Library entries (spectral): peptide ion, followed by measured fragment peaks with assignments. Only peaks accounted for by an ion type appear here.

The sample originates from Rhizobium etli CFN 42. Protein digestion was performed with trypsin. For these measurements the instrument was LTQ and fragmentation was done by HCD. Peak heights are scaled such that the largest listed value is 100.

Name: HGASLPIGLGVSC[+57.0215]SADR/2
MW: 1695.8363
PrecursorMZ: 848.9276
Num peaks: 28
110.072 13 immonium H
167.093 2 a2
175.120 11 y1
195.088 17 b2
248.115 9 b3-H2O
266.126 12 b3
335.148 11 b4-H2O
353.158 11 b4
438.248 12 a5
448.233 21 b5-H2O
466.243 23 b5
616.311 3 y12^2
676.380 4 b7
695.278 4 y6
733.401 2 b8
839.923 5 prec-H2O^2
846.486 2 b9
851.371 10 y8
964.455 4 y9
1021.477 18 y10
1134.562 5 y11
1213.601 4 y12-H2O
1214.595 4 y12-NH3
1231.615 100 y12
1344.701 8 y13
1431.730 12 y14
1502.768 10 y15
1559.790 11 y16
Match confidence: 99%

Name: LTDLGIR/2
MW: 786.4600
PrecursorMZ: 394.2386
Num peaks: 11
158.093 14 y1-NH3
175.120 70 y1
187.145 33 a2
197.129 10 b2-H2O
215.140 18 b2
288.205 8 y2
328.200 9 y3-NH3
345.226 21 y3
458.310 65 y4
573.338 82 y5
674.386 100 y6
Match confidence: 99%

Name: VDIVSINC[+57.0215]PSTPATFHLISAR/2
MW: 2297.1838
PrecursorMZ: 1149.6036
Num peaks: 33
175.120 10 y1
201.124 4 SI internal
215.104 6 b2
246.157 4 y2
275.082 7 NC[+57.0215] internal
300.193 6 a3
315.167 4 SIN internal
328.188 40 b3
333.190 18 y3
399.262 6 a4
415.221 6 DIVS internal
427.257 9 b4
446.274 11 y4
475.199 7 SINC[+57.0215] internal
496.279 18 b5-H2O
514.290 9 b5
559.359 10 y5
609.364 7 b6-H2O
696.418 12 y6
699.384 6 y13^2
843.486 8 y7
901.449 7 b8
944.534 7 y8
1112.626 69 y10
1213.673 10 y11
1300.708 9 y12
1380.742 6 y13-NH3
1397.760 100 y13
1557.790 23 y14
1654.802 4 y15-NH3
1671.835 34 y15
1784.919 5 y16
1871.950 9 y17
Match confidence: 99%

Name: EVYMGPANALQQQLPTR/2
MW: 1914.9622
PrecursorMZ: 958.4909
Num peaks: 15
136.076 45 immonium Y
175.120 37 y1
201.124 20 a2
229.119 36 b2
373.221 100 y3
392.184 34 b3
486.307 24 y4
614.367 21 y5
742.424 30 y6
870.484 51 y7
983.568 50 y8
1054.604 39 y9
1168.649 38 y10
1336.747 71 y12
1393.760 99 y13
Match confidence: 99%

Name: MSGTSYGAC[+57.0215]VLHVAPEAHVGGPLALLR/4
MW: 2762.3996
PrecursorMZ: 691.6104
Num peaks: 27
110.072 25 immonium H
136.077 13 immonium Y
175.120 21 y1
191.086 30 a2
219.081 26 b2
258.092 10 b3-H2O
516.822 13 y10^2
552.340 14 y11^2
665.389 19 y13^2
682.463 10 y6
700.908 23 y14^2
713.065 32 y21^3
739.485 13 y7
750.443 13 y15^2
767.420 24 y22^3
796.429 26 y23^3
796.509 100 y8
818.972 27 y16^2
830.114 10 y24^3
849.120 25 y25^3
875.515 16 y17^2
878.131 24 y26^3
895.577 44 y9
1005.063 13 y19^2
1069.094 20 y21^2
1329.771 16 y13
1400.807 11 y14
Match confidence: 99%